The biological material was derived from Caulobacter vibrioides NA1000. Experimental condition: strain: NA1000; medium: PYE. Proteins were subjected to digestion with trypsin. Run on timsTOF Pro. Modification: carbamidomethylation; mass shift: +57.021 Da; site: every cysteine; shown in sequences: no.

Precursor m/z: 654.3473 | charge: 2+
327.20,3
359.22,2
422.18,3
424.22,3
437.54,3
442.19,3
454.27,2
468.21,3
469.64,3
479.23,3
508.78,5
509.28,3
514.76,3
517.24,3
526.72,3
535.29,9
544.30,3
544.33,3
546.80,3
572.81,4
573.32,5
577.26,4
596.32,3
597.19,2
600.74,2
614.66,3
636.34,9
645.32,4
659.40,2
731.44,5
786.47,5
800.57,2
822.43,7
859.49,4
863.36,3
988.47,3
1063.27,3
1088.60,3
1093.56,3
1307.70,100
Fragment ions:
535.29: y10-H2O++
544.30: y10++
572.81: y11++
573.32: y11++ 13C
577.26: b5
731.44: y7
859.49: y8
Possible identities:
  YGLDQANKLSAK: 90%
Modified residues: none; Formula: C57H94N16O19; Precursor error: -6.2 ppm; Matched intensity: 14%; Bonds covered: 4 of 11; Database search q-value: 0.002; Residues whose order the peaks leave open: L3-D4, A6-K12